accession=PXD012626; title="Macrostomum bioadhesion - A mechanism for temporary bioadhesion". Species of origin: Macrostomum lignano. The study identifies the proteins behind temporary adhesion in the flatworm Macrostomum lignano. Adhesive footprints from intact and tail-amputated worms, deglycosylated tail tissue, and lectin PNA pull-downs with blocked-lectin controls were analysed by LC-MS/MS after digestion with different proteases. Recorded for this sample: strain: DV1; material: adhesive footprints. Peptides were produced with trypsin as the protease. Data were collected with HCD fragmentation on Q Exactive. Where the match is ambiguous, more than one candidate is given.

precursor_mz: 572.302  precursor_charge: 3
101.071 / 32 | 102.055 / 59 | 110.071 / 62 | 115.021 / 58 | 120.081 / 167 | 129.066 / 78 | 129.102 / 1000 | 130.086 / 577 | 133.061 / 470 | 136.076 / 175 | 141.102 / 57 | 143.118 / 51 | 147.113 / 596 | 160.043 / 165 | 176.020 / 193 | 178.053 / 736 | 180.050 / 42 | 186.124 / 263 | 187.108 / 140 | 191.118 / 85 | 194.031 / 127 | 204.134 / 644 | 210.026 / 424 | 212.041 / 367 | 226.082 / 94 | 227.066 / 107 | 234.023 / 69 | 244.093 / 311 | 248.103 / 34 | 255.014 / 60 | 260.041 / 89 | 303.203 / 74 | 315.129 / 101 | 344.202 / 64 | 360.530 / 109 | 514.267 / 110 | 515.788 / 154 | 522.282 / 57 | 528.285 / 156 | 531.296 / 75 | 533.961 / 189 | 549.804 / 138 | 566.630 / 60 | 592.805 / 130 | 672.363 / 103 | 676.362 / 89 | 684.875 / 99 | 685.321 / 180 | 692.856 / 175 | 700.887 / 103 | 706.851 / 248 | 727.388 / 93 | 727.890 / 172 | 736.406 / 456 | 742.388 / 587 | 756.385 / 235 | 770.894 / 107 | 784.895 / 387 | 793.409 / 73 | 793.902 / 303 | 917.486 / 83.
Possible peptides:
#1 DQAVRDLTERPMVGK (99%)
Formula: C71H123N23O24S; Calculated mass: 1713.8832 Da; Share of listed intensity explained: 54%; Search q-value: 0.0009; Order taken from the database: V4-D6, T8-E9, P11-M12
Fragment ions: Q immonium (101.071), E immonium (102.055), y1-H2O (129.102), y1-NH3 (130.086), y1 (147.113), y2-H2O (186.124), y2-NH3 (187.108), y2 (204.134), b2-H2O (226.082), b2-NH3 (227.066), b2 (244.093), y3 (303.203), b3 (315.129), y6^2 (344.202), y5-NH3 (514.267), y9^2 (515.788), y5 (531.296), y14^3 (533.961), prec-NH3^3 (566.630), b10^2 (592.805), b6 (685.321), y12^2 (700.887), b12^2 (706.851), y13-NH3^2 (727.890), y13^2 (736.406), b13^2 (756.385), b14^2 (784.895), y8 (917.486)